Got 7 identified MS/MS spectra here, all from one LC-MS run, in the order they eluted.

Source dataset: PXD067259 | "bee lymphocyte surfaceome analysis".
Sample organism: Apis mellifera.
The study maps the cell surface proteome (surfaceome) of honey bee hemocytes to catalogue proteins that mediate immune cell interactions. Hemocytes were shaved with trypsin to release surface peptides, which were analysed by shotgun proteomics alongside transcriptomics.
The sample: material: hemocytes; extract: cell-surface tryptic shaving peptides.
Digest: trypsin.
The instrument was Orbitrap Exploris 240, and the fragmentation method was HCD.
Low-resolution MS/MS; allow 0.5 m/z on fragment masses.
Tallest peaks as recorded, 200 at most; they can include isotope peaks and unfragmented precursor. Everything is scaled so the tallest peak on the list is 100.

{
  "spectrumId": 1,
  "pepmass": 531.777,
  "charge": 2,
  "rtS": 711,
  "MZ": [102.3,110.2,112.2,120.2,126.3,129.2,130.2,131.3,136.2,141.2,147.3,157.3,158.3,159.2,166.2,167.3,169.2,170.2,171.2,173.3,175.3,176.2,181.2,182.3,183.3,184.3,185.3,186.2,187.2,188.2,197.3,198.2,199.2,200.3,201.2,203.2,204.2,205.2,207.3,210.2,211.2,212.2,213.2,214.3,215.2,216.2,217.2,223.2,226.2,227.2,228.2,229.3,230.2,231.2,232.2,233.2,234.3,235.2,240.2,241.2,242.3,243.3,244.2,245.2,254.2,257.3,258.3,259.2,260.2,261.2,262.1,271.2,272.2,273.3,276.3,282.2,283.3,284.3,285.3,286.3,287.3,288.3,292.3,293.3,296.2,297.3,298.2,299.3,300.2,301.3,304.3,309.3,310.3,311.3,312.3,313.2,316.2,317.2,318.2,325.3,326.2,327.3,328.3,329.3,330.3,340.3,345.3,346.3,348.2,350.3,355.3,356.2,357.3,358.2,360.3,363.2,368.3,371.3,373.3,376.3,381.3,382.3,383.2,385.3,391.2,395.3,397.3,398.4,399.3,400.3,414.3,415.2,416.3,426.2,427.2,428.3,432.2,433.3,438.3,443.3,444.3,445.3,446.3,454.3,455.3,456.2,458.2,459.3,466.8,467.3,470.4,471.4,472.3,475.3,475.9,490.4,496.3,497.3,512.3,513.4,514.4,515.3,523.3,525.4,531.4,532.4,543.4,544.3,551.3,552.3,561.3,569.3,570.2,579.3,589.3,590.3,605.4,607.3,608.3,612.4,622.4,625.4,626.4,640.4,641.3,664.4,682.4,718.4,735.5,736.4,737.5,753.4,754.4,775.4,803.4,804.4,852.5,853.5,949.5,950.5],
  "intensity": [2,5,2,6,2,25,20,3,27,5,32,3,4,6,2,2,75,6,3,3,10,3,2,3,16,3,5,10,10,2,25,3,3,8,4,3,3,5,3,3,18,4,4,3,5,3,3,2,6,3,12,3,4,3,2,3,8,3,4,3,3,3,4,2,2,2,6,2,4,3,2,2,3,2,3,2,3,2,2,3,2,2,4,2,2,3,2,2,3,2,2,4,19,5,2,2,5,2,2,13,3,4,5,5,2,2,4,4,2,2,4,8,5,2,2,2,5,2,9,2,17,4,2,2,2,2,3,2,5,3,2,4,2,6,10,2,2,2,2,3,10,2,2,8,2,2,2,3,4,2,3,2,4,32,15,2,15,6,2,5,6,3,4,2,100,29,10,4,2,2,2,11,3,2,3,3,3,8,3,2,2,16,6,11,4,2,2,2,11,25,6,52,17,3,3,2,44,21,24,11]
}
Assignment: IPVQEDAYK (confidence 0.99)
Matched intensity: 34% | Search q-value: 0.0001 | Measured neutral mass: 1061.539 Da
Explained peaks:
  147.3 y1 +K
  381.3 y3 +AY
  496.3 y4 +D
  625.4 y5 +E
  753.4 y6 +Q
  852.5 y7 +V
  949.5 y8 +P
  475.3 y8++
  211.2 b2 +IP
  438.3 b4 +VQ
  682.4 b6 +ED
  129.2 y1-H2O
  607.3 y5-H2O
  664.4 b6-H2O
  183.3 a2
  310.3 y2 or b3
  735.5 b7-H2O or y6-H2O
  736.4 b7-NH3 or y6-NH3
  136.2 imm(Y)
  382.3 y3 M+1
  497.3 y4 M+1
  626.4 y5 M+1
  754.4 y6 M+1
  853.5 y7 M+1
  950.5 y8 M+1

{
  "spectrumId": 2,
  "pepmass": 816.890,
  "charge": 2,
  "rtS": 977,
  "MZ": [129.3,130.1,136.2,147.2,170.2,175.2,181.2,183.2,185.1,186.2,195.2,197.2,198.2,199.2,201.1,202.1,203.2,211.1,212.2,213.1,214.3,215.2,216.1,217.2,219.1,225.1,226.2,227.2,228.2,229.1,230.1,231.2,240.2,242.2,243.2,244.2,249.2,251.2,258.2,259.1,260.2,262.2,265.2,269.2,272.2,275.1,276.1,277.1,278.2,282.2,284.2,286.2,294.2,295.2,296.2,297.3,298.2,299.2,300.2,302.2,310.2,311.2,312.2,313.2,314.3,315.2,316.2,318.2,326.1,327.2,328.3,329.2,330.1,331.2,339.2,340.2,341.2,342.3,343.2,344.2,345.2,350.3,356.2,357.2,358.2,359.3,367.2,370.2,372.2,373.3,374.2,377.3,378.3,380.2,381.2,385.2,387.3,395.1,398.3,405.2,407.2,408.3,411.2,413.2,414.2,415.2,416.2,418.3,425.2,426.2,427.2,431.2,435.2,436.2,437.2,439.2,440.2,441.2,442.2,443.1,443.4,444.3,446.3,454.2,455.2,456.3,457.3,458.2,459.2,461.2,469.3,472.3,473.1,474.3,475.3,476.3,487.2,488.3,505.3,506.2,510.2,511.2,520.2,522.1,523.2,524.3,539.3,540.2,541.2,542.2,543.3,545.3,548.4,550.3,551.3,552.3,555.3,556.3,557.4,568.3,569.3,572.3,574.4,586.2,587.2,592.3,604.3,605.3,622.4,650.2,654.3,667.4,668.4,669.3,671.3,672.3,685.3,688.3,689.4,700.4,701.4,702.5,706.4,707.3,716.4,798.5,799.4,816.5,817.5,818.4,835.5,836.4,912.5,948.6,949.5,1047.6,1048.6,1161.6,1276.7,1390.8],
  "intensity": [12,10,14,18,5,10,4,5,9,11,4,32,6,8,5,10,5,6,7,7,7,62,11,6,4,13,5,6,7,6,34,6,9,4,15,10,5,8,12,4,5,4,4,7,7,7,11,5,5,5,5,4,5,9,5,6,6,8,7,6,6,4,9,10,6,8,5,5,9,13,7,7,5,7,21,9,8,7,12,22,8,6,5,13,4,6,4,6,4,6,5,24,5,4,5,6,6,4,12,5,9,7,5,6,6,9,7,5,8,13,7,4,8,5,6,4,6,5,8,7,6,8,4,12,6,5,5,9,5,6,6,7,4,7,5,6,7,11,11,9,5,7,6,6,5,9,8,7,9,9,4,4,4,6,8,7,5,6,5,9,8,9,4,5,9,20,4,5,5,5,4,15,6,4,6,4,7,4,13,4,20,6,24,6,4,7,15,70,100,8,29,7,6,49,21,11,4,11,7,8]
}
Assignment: EINDNVLENSQTEK (confidence 0.99)
Matched intensity: 28% | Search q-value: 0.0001 | Measured neutral mass: 1631.765 Da
Explained peaks:
  147.2 y1 +K
  276.1 y2 +E
  377.3 y3 +T
  505.3 y4 +Q
  592.3 y5 +S
  706.4 y6 +N
  835.5 y7 +E
  948.6 y8 +L
  1047.6 y9 +V
  1161.6 y10 +N
  1276.7 y11 +D
  1390.8 y12 +N
  243.2 b2 +EI
  357.2 b3 +N
  472.3 b4 +D
  586.2 b5 +N
  685.3 b6 +V
  798.5 b7 +L
  258.2 y2-H2O
  359.3 y3-H2O
  488.3 y4-NH3
  574.4 y5-H2O
  688.3 y6-H2O
  689.4 y6-NH3
  225.1 b2-H2O
  339.2 b3-H2O
  454.2 b4-H2O
  568.3 b5-H2O
  667.4 b6-H2O
  215.2 a2
  444.3 a4
  358.2 b3 M+1
  378.3 y3 M+1
  707.3 y6 M+1
  836.4 y7 M+1
  949.5 y8 M+1
  1048.6 y9 M+1

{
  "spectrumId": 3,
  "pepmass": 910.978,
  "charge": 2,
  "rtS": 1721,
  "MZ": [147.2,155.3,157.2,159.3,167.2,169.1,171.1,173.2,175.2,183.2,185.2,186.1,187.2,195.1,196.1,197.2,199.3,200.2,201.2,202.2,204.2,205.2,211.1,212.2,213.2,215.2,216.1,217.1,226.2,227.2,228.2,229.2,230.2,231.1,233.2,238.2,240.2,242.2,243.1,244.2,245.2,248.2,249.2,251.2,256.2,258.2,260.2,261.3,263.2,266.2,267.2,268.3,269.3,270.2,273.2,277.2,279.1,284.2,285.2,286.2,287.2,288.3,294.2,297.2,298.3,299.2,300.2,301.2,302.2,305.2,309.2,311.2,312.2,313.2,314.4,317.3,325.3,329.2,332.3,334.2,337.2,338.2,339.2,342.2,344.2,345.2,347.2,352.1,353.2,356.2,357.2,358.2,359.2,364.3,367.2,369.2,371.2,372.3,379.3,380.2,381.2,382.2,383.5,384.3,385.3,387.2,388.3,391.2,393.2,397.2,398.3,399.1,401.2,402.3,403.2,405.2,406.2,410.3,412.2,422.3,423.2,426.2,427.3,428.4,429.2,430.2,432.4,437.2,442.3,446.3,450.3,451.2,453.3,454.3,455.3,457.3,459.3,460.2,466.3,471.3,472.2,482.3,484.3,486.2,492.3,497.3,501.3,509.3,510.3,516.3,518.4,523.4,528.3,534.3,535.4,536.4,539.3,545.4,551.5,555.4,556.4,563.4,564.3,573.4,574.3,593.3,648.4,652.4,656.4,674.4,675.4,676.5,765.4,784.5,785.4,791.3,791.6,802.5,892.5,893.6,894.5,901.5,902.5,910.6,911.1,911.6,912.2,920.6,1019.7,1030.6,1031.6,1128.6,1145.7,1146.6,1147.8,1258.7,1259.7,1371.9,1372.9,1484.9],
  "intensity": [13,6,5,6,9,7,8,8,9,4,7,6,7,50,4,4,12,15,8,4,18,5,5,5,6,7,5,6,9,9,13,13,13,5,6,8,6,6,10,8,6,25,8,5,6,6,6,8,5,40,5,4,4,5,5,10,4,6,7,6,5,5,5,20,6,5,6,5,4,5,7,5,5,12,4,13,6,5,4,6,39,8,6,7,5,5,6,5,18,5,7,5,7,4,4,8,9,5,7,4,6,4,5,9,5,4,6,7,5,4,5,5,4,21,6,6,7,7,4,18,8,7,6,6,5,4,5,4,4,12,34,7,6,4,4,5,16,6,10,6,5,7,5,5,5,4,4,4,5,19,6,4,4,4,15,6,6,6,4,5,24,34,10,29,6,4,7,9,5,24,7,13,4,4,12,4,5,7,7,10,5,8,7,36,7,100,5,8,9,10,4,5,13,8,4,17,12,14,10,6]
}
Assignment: HGAALLIDEVQTGGGPTGK (confidence 0.99)
Matched intensity: 36% | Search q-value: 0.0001 | Measured neutral mass: 1819.941 Da
Explained peaks:
  147.2 y1 +K
  204.2 y2 +G
  305.2 y3 +T
  402.3 y4 +P
  459.3 y5 +G
  516.3 y6 +G
  573.4 y7 +G
  674.4 y8 +T
  802.5 y9 +Q
  901.5 y10 +V
  1030.6 y11 +E
  1145.7 y12 +D
  1258.7 y13 +I
  1371.9 y14 +L
  1484.9 y15 +L
  195.1 b2 +HG
  266.2 b3 +A
  337.2 b4 +A
  450.3 b5 +L
  563.4 b6 +L
  676.5 b7 +I
  920.6 b9 +DE
  1019.7 b10 +V
  187.2 y2-NH3
  384.3 y4-H2O
  656.4 y8-H2O
  248.2 b3-H2O
  545.4 b6-H2O
  167.2 a2
  238.2 a3
  309.2 a4
  422.3 a5
  535.4 a6
  403.2 y4 M+1
  451.2 b5 M+1
  460.2 y5 M+1
  564.3 b6 M+1
  574.3 y7 M+1
  675.4 y8 M+1
  1031.6 y11 M+1
  1146.6 y12 M+1
  1259.7 y13 M+1
  1372.9 y14 M+1

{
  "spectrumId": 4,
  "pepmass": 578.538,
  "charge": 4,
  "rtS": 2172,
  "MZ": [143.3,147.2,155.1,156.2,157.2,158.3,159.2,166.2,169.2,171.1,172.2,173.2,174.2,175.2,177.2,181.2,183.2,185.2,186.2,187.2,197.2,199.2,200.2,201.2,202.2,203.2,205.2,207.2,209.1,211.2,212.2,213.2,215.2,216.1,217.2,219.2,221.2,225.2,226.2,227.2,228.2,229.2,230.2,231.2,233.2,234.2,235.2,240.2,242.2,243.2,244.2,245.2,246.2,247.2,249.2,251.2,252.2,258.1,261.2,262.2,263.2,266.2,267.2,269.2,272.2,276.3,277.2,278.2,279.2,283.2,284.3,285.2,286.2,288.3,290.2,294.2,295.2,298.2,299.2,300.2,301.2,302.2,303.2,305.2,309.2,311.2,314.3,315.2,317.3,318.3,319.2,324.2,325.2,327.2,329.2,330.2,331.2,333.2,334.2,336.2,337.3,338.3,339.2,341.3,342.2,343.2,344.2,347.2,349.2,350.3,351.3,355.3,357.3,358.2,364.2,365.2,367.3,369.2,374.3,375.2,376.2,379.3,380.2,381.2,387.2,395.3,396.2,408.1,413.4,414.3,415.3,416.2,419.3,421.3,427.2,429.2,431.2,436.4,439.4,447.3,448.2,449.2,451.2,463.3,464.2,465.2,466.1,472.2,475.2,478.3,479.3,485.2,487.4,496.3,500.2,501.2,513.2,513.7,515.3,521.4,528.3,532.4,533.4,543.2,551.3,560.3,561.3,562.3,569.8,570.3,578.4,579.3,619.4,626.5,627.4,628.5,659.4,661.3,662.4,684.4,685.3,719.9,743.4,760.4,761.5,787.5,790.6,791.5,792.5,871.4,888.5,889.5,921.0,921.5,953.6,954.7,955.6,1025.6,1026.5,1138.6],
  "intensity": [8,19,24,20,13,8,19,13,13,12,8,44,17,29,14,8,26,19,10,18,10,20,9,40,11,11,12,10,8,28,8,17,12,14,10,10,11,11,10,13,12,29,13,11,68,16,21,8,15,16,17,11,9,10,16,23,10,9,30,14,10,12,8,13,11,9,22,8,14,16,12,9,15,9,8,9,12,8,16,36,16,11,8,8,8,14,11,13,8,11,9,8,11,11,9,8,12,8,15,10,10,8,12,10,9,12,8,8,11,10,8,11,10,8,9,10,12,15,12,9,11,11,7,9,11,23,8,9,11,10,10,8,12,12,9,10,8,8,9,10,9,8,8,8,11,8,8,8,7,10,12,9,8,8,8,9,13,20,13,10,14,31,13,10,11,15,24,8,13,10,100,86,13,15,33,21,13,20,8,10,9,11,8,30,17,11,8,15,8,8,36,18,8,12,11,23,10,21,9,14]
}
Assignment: IPYPGMTNAEVLHQVEHGYR (confidence 0.99)
Matched intensity: 14% | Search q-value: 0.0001 | Measured neutral mass: 2310.123 Da
Explained peaks:
  175.2 y1 +R
  338.3 y2 +Y
  395.3 y3 +G
  532.4 y4 +H
  661.3 y5 +E
  888.5 y7 +QV
  1025.6 y8 +H
  1138.6 y9 +L
  619.4 y10++ +V
  921.0 y16++
  211.2 b2 +IP
  374.3 b3 +Y
  528.3 b5 +PG
  659.4 b6 +M
  183.2 a2
  760.4 y6 or b7
  396.2 y3 M+1
  533.4 y4 M+1
  662.4 y5 M+1
  889.5 y7 M+1
  1026.5 y8 M+1

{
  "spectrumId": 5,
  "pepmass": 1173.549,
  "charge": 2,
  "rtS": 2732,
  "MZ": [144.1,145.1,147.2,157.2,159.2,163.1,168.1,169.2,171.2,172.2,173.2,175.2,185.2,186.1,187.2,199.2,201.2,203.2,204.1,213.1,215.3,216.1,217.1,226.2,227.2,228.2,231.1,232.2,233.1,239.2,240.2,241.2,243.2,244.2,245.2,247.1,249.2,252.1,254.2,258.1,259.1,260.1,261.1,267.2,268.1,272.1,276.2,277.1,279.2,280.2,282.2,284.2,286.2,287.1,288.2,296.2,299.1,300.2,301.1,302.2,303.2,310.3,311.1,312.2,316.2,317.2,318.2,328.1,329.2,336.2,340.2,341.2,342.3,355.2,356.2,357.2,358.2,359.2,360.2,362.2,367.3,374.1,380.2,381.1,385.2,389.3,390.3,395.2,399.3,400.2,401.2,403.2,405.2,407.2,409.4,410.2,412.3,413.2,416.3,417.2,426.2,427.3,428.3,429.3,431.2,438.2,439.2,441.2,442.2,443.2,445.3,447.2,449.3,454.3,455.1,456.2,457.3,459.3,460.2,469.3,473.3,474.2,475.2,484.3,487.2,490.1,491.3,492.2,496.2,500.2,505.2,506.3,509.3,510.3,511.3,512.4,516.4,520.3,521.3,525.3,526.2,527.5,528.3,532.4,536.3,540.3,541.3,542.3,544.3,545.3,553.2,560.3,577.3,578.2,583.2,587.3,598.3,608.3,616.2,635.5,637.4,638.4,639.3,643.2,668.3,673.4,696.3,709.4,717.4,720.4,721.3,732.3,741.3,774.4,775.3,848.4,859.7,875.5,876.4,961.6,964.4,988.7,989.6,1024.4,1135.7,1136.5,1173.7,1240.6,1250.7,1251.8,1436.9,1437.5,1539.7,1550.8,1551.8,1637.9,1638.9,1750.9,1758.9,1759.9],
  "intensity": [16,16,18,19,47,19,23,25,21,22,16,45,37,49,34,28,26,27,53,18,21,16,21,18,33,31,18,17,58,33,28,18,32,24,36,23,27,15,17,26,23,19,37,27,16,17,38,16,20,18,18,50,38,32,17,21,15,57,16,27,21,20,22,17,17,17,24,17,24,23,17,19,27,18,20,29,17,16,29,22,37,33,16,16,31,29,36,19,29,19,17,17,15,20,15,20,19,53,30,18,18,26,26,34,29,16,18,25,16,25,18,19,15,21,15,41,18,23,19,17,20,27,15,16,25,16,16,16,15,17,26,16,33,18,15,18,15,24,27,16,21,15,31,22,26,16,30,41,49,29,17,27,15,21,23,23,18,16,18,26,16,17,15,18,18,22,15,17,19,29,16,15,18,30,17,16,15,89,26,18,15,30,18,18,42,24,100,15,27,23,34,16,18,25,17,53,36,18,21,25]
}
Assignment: EMFTSLSNGEDFITTEQLQR (confidence 0.99)
Matched intensity: 19% | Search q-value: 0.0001 | Measured neutral mass: 2345.083 Da
Explained peaks:
  175.2 y1 +R
  416.3 y3 +LQ
  544.3 y4 +Q
  673.4 y5 +E
  774.4 y6 +T
  875.5 y7 +T
  988.7 y8 +I
  1135.7 y9 +F
  1250.7 y10 +D
  1436.9 y12 +GE
  1550.8 y13 +N
  1637.9 y14 +S
  1750.9 y15 +L
  261.1 b2 +EM
  509.3 b4 +FT
  709.4 b6 +SL
  157.2 y1-H2O
  243.2 b2-H2O
  390.3 b3-H2O
  491.3 b4-H2O
  578.2 b5-H2O
  233.1 a2
  380.2 a3
  775.3 y6 M+1
  876.4 y7 M+1
  989.6 y8 M+1
  1136.5 y9 M+1
  1251.8 y10 M+1
  1551.8 y13 M+1
  1638.9 y14 M+1

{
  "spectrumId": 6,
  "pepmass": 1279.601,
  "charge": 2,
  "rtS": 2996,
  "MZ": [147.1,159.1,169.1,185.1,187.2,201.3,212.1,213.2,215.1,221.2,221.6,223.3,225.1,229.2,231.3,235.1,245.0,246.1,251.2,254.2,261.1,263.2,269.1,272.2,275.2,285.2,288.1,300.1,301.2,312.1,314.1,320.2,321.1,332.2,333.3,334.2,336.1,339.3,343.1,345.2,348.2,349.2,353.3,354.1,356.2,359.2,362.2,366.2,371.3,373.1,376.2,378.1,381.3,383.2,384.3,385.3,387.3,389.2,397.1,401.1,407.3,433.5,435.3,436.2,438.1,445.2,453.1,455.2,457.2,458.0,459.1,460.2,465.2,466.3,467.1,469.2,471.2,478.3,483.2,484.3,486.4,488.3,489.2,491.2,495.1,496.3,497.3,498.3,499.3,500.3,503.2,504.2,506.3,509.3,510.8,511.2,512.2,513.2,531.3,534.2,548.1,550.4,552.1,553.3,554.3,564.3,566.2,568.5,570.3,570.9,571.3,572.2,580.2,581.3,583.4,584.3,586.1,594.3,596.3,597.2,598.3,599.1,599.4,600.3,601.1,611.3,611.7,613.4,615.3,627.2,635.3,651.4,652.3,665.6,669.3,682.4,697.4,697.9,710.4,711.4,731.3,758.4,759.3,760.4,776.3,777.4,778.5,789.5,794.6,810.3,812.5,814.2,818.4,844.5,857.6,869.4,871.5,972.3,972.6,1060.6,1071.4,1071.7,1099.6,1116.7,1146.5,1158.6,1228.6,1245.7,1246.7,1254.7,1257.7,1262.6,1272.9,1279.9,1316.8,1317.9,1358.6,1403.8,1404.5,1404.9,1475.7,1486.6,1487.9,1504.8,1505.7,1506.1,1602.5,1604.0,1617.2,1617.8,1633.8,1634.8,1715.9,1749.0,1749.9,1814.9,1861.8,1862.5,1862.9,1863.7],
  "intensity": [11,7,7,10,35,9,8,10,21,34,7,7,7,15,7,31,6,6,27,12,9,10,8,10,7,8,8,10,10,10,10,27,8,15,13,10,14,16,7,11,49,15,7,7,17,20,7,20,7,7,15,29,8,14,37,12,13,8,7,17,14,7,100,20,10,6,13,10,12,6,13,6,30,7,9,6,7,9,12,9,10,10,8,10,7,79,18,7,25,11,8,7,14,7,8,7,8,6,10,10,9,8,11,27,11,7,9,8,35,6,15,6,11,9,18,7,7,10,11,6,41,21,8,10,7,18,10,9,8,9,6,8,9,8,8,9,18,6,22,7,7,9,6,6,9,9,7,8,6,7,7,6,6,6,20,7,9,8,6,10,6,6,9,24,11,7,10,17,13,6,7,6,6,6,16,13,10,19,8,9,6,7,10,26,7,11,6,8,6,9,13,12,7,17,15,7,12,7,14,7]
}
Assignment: DVYGYVLDETSAEGSDFVDHLVK (confidence 0.99)
Matched intensity: 31% | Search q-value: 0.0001 | Measured neutral mass: 2557.187 Da
Explained peaks:
  147.1 y1 +K
  359.2 y3 +LV
  496.3 y4 +H
  611.3 y5 +D
  710.4 y6 +V
  857.6 y7 +F
  972.6 y8 +D
  1116.7 y10 +GS
  1245.7 y11 +E
  1316.8 y12 +A
  1403.8 y13 +S
  1504.8 y14 +T
  1633.8 y15 +E
  1861.8 y17 +LD
  215.1 b2 +DV
  378.1 b3 +Y
  435.3 b4 +G
  598.3 b5 +Y
  697.4 b6 +V
  810.3 b7 +L
  229.2 y2-NH3
  478.3 y4-H2O
  1099.6 y10-NH3
  1228.6 y11-NH3
  580.2 b5-H2O
  187.2 a2
  407.3 a4
  570.3 a5
  669.3 a6
  436.2 b4 M+1
  497.3 y4 M+1
  711.4 y6 M+1
  1246.7 y11 M+1
  1317.9 y12 M+1
  1505.7 y14 M+1
  1634.8 y15 M+1

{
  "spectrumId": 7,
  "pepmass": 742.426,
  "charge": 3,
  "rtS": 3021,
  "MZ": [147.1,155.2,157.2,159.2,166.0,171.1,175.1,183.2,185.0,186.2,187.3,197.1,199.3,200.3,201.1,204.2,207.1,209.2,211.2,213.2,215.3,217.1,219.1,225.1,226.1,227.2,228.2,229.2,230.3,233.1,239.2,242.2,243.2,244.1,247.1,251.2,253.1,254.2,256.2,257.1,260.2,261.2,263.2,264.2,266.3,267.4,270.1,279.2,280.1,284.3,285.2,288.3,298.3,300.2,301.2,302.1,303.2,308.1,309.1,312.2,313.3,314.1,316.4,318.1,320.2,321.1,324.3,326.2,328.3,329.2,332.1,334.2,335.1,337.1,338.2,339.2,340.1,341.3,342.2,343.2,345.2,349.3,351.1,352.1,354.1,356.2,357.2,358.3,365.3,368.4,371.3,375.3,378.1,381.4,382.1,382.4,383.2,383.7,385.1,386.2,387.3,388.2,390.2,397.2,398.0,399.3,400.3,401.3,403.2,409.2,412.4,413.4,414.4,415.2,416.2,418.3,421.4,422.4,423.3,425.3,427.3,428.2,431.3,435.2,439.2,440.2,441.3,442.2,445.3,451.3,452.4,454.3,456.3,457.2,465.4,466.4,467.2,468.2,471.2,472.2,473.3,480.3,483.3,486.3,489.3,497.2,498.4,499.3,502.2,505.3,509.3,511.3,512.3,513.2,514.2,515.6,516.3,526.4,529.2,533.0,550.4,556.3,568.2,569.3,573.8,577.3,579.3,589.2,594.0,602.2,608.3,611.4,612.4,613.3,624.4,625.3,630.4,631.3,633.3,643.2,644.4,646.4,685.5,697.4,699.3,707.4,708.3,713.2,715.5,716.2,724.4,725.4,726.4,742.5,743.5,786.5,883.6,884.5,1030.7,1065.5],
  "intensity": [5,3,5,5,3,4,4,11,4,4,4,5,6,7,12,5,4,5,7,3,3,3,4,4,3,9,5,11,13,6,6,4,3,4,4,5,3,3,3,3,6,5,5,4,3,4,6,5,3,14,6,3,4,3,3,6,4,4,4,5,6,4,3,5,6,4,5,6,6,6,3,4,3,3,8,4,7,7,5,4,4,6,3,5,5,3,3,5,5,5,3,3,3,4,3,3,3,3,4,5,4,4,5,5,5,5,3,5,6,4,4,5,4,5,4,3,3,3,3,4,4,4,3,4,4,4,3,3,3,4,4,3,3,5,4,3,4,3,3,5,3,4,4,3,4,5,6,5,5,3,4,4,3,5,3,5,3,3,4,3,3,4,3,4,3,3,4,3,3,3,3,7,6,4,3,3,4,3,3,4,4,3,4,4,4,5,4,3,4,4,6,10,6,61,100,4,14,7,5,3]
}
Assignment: QVLINGNELTIFPTLINGIR (confidence 0.85)
Matched intensity: 5% | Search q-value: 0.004 | Measured neutral mass: 2224.256 Da
Explained peaks:
  175.1 y1 +R
  288.3 y2 +I
  345.2 y3 +G
  685.5 y6 +LIN
  786.5 y7 +T
  883.6 y8 +P
  1030.7 y9 +F
  454.3 b4
  625.3 b6 +NG
  313.3 a3
  884.5 y8 M+1